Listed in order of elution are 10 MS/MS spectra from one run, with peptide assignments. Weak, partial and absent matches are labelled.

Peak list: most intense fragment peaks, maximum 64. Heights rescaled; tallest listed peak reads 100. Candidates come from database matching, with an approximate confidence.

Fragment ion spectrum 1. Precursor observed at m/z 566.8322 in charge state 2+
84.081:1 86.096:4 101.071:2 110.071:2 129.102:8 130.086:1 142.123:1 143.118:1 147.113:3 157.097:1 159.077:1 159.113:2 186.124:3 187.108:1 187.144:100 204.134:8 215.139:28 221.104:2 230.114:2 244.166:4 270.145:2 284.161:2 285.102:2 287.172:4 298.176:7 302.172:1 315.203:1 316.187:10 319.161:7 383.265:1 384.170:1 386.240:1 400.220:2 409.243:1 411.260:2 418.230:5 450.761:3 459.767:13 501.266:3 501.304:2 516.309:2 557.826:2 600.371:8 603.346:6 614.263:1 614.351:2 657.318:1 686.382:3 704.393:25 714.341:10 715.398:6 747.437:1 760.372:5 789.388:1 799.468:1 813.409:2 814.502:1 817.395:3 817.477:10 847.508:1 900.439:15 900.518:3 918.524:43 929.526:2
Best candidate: TITITK[Carboxymethyl]VNGK (leaning)
Annotated peaks: {"84.081": "imm(K-NH3)", "86.096": "imm(L/I)", "129.102": "y1-H2O", "130.086": "y1-NH3", "147.113": "y1", "186.124": "y2-H2O", "187.108": "y2-NH3", "187.144": "a2", "204.134": "y2", "215.139": "b2", "298.176": "b3-H2O", "316.187": "b3", "400.220": "y4-NH3", "409.243": "y7^2+", "411.260": "b4-H2O", "450.761": "y8-H2O^2+", "459.767": "y8^2+", "501.266": "int(TK[Carboxymethyl]VN)", "516.309": "y9^2+", "557.826": "parent-H2O^2+", "603.346": "y5", "686.382": "y6-H2O", "704.393": "y6", "799.468": "y7-H2O", "817.477": "y7", "900.518": "y8-H2O", "918.524": "y8", "929.526": "b8"}

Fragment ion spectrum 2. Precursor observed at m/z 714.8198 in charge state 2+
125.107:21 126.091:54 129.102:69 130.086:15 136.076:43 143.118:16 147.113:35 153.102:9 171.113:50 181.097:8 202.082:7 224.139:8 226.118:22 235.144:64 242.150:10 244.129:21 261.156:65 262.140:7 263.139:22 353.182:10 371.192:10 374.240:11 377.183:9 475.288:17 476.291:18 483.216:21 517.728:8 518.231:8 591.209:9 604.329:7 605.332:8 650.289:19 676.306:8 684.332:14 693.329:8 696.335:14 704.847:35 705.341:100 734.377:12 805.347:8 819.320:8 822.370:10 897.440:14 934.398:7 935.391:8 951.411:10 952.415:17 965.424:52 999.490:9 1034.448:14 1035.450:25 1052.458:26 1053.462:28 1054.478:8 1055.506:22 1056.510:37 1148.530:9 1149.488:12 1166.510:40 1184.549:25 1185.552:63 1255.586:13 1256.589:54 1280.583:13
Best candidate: YVNSPM[Dioxidation]SQDIDK (fairly confident)
Modifications: dioxidation on M6
Annotated peaks: {"129.102": "y1-H2O", "130.086": "y1-NH3", "136.076": "imm(Y)", "147.113": "y1", "235.144": "a2", "244.129": "y2-H2O", "262.140": "y2", "263.139": "b2", "377.183": "b3", "483.216": "y8^2+", "517.728": "y9-H2O^2+", "518.231": "y9-H2O^2+ M+1", "591.209": "int(PM[Dioxidation]SQD)", "705.341": "y6", "965.424": "y8", "1034.448": "y9-H2O", "1052.458": "y9", "1053.462": "y9 M+1", "1149.488": "b10-H2O", "1166.510": "y10"}

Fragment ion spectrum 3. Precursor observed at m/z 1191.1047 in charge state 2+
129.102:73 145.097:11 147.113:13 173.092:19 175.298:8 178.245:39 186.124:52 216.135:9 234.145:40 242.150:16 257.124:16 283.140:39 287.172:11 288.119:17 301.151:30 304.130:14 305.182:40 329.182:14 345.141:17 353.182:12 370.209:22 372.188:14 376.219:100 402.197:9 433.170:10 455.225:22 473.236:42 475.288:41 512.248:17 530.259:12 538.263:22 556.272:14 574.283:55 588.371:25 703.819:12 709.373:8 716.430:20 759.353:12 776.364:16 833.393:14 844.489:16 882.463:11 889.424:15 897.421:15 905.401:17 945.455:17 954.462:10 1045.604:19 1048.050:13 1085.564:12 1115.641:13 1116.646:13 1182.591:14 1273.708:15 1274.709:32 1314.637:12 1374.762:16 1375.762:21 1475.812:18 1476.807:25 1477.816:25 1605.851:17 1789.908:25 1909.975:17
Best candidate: TSN[Deamidated]GKTWETTGTASLQQLVAASK picked at isotope +1 (fairly confident)
Modifications: deamidation on N3
Annotated peaks: {"129.102": "y1-H2O", "147.113": "y1", "216.135": "y2-H2O", "234.145": "y2", "242.150": "int(VAA)", "287.172": "y3-H2O", "301.151": "int(N[Deamidated]GK)", "305.182": "y3", "329.182": "int(SLQ)", "370.209": "int(LQQ)", "376.219": "y4", "402.197": "int(N[Deamidated]GKT)", "475.288": "y5", "588.371": "y6", "716.430": "y7", "776.364": "b7", "844.489": "y8", "905.401": "b8", "1115.641": "y11", "1116.646": "y11 M+1", "1273.708": "y13", "1274.709": "y13 M+1", "1374.762": "y14", "1375.762": "y14 M+1", "1475.812": "y15", "1476.807": "y15 M+1", "1477.816": "y15 M+2"}

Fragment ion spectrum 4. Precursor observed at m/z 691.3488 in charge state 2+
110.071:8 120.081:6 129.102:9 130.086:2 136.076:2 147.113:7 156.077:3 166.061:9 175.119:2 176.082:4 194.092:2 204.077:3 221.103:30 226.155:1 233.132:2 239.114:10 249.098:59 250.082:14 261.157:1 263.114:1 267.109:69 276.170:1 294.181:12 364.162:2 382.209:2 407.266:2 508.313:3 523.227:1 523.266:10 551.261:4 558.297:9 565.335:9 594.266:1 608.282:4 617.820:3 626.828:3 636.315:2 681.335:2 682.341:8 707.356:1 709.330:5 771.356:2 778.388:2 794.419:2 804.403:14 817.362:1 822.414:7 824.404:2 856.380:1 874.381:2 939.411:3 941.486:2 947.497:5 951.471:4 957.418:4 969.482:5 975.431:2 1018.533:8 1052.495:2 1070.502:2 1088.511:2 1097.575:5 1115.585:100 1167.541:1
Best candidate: EHPAD[Dehydrated]VWGTIFK (fairly confident)
Modifications: dehydration on D5
Annotated peaks: {"110.071": "imm(H)", "120.081": "imm(F)", "129.102": "y1-H2O", "130.086": "y1-NH3", "147.113": "y1", "239.114": "a2", "249.098": "b2-H2O", "267.109": "b2", "276.170": "y2-H2O", "294.181": "y2", "364.162": "b3", "407.266": "y3", "508.313": "y4", "551.261": "int(PAD[Dehydrated]VW)", "558.297": "y10^2+", "565.335": "y5", "608.282": "int(PAD[Dehydrated]VWG)", "617.820": "y11-H2O^2+", "626.828": "y11^2+", "682.341": "parent-H2O^2+", "817.362": "b7", "856.380": "b8-H2O", "874.381": "b8", "947.497": "y8", "957.418": "b9-H2O", "975.431": "b9", "1018.533": "y9", "1070.502": "b10-H2O", "1088.511": "b10", "1097.575": "y10-H2O", "1115.585": "y10"}

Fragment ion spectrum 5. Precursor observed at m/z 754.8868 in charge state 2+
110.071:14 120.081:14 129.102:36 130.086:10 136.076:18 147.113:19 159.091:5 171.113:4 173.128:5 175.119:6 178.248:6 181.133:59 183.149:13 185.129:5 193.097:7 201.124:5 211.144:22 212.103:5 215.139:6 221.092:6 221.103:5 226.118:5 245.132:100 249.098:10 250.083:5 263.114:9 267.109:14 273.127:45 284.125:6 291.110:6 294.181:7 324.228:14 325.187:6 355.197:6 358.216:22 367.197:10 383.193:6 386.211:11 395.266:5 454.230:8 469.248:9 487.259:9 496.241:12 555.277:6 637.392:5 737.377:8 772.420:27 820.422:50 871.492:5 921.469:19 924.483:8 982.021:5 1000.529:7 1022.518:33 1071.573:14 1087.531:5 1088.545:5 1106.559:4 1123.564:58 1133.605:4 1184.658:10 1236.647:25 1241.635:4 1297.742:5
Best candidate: [Formyl]-MILTTTPNIEGYK (leaning)
Annotated peaks: {"129.102": "y1-H2O", "130.086": "y1-NH3", "136.076": "imm(Y)", "147.113": "y1", "193.097": "int(GY-CO)", "212.103": "int(PN)", "215.139": "int(LT)", "221.092": "int(GY)", "245.132": "a2", "273.127": "b2", "325.187": "int(PNI)", "358.216": "a3", "367.197": "y3", "386.211": "b3", "454.230": "int(PNIE)", "469.248": "b4-H2O", "487.259": "b4", "496.241": "y4", "820.422": "y7", "921.469": "y8", "1022.518": "y9", "1123.564": "y10", "1236.647": "y11"}

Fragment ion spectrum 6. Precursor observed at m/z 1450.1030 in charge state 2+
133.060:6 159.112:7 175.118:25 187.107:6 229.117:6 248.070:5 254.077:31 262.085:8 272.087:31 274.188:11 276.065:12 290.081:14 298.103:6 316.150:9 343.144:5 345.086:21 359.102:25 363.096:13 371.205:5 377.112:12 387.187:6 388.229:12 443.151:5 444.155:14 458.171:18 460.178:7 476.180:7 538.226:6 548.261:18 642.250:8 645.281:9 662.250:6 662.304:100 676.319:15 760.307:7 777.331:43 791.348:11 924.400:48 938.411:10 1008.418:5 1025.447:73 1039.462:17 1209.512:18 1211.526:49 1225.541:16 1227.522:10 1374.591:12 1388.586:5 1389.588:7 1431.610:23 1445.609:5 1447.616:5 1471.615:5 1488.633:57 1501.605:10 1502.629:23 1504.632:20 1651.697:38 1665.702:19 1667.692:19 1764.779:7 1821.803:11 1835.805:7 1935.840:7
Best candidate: no confident match

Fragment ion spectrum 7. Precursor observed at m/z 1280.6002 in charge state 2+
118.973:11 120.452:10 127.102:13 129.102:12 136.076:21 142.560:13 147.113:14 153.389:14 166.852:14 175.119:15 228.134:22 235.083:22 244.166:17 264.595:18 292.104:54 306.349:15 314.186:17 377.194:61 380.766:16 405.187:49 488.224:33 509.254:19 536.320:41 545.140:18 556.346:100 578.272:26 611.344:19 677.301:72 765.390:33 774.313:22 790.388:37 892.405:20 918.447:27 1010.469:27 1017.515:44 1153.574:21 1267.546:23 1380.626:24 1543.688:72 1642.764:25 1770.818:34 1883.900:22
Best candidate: HN[Ammonia-loss]GITGNIQVYIEEEDNDTFIR (leaning)
Annotated peaks: {"136.076": "imm(Y)", "175.119": "y1", "228.134": "int(NI)", "235.083": "b2", "292.104": "b3", "377.194": "a4", "405.187": "b4", "488.224": "b5-H2O", "536.320": "y4", "677.301": "b7", "765.390": "y6", "790.388": "b8", "918.447": "b9", "1017.515": "b10", "1267.546": "y10", "1380.626": "y11", "1543.688": "y12", "1642.764": "y13", "1770.818": "y14", "1883.900": "y15"}

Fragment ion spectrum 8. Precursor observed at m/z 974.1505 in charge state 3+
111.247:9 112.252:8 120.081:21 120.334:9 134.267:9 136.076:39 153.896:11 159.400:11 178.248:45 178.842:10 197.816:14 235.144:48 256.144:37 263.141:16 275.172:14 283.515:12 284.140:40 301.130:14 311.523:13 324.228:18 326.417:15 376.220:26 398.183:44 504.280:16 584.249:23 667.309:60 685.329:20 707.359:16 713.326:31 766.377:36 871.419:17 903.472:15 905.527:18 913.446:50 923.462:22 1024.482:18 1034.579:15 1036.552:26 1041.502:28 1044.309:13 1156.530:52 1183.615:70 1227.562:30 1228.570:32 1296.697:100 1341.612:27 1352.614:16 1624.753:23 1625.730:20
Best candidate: YVEPSHPILFLPWNADQFVM[Dioxidation]QTQK (fairly confident)
Modifications: dioxidation on M20
Annotated peaks: {"120.081": "imm(F)", "136.076": "imm(Y)", "235.144": "a2", "256.144": "int(PW-CO)", "263.141": "b2", "275.172": "y2", "284.140": "int(PW)", "301.130": "int(WN)", "324.228": "int(PIL)", "376.220": "y3", "398.183": "int(PWN)", "504.280": "y4", "584.249": "int(PWNAD)", "667.309": "y5", "685.329": "a6", "713.326": "b6", "766.377": "y6", "913.446": "y7", "923.462": "b8", "1024.482": "y8-NH3", "1036.552": "b9", "1041.502": "y8", "1156.530": "y9", "1183.615": "b10", "1227.562": "y10", "1228.570": "y10 M+1", "1296.697": "b11", "1341.612": "y11", "1624.753": "y13"}

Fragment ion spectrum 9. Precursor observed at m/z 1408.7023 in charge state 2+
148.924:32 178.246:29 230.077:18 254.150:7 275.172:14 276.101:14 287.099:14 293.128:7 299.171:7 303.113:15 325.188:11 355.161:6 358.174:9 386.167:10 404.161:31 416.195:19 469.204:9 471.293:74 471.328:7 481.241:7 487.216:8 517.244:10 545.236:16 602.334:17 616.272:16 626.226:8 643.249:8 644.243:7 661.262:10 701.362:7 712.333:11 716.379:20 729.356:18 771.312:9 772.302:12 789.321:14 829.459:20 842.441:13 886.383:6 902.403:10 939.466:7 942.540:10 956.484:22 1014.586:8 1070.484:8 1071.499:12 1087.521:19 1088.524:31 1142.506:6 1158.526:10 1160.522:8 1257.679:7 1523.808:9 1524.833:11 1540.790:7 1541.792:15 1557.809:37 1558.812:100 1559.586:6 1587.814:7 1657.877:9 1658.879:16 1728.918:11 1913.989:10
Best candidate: NEGITM[Oxidation]QIGQAVPGFN[Deamidated]EALLNMPVGAK (leaning)
Annotated peaks: {"254.150": "int(VPG)", "275.172": "y3", "299.171": "int(QIG)", "325.188": "int(AVPG)", "471.293": "y5", "602.334": "y6", "716.379": "y7", "829.459": "y8", "886.383": "b8-NH3", "942.540": "y9", "1070.484": "b10-H2O", "1088.524": "b10", "1142.506": "b11-NH3", "1540.790": "y15-H2O", "1541.792": "y15-NH3", "1558.812": "y15", "1657.877": "y16", "1658.879": "y16 M+1", "1728.918": "y17", "1913.989": "y19"}

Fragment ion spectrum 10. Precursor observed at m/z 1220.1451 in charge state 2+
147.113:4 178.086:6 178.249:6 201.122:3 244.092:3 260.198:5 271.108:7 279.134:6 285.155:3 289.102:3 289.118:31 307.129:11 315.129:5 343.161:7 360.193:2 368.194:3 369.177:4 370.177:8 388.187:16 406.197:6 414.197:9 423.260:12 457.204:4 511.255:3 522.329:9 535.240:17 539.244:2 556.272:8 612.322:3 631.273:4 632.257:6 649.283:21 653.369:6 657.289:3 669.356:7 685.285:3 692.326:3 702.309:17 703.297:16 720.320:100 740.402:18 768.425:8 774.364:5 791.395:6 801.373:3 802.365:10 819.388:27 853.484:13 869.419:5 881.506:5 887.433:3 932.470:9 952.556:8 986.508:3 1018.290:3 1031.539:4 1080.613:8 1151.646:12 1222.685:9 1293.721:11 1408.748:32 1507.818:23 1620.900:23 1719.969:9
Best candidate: [Acetyl]-YTVENAVLVDAAAQVLSMVYLK (leaning)
Annotated peaks: {"147.113": "y1", "178.086": "a1", "201.122": "int(TV)", "244.092": "int(EN)", "260.198": "y2", "279.134": "a2", "285.155": "int(NAV)", "289.118": "b2-H2O", "307.129": "b2", "315.129": "int(ENA)", "343.161": "int(VEN)", "388.187": "b3-H2O", "406.197": "b3", "414.197": "int(VENA)", "423.260": "y3", "522.329": "y4", "535.240": "b4", "631.273": "b5-H2O", "632.257": "b5-NH3", "649.283": "b5", "653.369": "y5", "692.326": "a6", "702.309": "b6-H2O", "703.297": "b6-NH3", "720.320": "b6", "740.402": "y6", "791.395": "a7", "801.373": "b7-H2O", "802.365": "b7-NH3", "819.388": "b7", "853.484": "y7", "932.470": "b8", "952.556": "y8", "1031.539": "b9", "1080.613": "y9", "1151.646": "y10", "1222.685": "y11", "1293.721": "y12", "1408.748": "y13", "1507.818": "y14", "1620.900": "y15", "1719.969": "y16"}

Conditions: Species sampled: Prevotella intermedia ATCC 25611 = DSM 20706. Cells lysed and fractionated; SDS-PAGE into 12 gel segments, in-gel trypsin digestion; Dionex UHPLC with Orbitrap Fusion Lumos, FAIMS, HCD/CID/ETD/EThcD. Conditions of this sample: strain: ATCC 25611. Proteolysis was carried out with trypsin. Recorded on Orbitrap Fusion Lumos.